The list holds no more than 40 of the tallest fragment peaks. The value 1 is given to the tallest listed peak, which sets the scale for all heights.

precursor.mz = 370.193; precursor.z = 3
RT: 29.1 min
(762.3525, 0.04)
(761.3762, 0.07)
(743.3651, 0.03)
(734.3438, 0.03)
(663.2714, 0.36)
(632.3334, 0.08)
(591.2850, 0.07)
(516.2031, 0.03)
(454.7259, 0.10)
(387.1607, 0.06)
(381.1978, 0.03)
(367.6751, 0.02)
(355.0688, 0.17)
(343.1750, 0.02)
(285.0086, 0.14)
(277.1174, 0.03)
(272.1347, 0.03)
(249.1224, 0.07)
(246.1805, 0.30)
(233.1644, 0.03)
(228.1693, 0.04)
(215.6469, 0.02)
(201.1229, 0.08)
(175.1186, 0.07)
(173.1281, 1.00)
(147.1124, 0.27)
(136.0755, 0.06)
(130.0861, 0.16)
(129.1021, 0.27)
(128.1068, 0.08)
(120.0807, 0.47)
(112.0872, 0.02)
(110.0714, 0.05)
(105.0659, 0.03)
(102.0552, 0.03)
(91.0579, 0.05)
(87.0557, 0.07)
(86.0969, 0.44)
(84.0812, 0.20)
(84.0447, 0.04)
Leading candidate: SIFEDRDVK (very high, 99%)
PTMs: none; Calculated mass: 1107.5560 Da; Share of listed intensity explained: 74%; Bond coverage: 5 of 8; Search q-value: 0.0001; Taxon: Moorella thermoacetica; Observed mass: 1107.557 Da; Residues whose order the peaks leave open: S1-I2, D5-D7
Ions assigned:
(762.3525, 0.04) none
(761.3762, 0.07) y6
(743.3651, 0.03) y6-18
(734.3438, 0.03) none
(663.2714, 0.36) none
(632.3334, 0.08) y5
(591.2850, 0.07) none
(516.2031, 0.03) internal EDRD
(454.7259, 0.10) y7^2+
(387.1607, 0.06) internal DRD
(381.1978, 0.03) none
(367.6751, 0.02) none
(355.0688, 0.17) none
(343.1750, 0.02) none
(285.0086, 0.14) none
(277.1174, 0.03) internal FE
(272.1347, 0.03) internal DR
(249.1224, 0.07) internal FE-28
(246.1805, 0.30) y2
(233.1644, 0.03) none
(228.1693, 0.04) y2-18
(215.6469, 0.02) none
(201.1229, 0.08) b2
(175.1186, 0.07) none
(173.1281, 1.00) a2
(147.1124, 0.27) y1
(136.0755, 0.06) none
(130.0861, 0.16) y1-17
(129.1021, 0.27) y1-18
(128.1068, 0.08) none
(120.0807, 0.47) imm. F
(112.0872, 0.02) imm. R-17
(110.0714, 0.05) none
(105.0659, 0.03) none
(102.0552, 0.03) imm. E
(91.0579, 0.05) none
(87.0557, 0.07) none
(86.0969, 0.44) imm. L/I
(84.0812, 0.20) imm. K-17
(84.0447, 0.04) imm. E-18

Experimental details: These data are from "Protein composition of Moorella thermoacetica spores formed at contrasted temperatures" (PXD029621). Organism: Moorella thermoacetica ATCC 39073. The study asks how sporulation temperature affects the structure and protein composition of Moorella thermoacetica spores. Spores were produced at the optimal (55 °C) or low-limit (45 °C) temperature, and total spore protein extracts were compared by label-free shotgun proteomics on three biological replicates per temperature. Experimental condition: strain: ATCC 39073; material: spores; treatment: sporulation at 55 °C; medium: meat liver agar; extract: total spore protein extract. Digestion of the proteins employed trypsin. Instrument = Exactive Plus; fragmentation = HCD.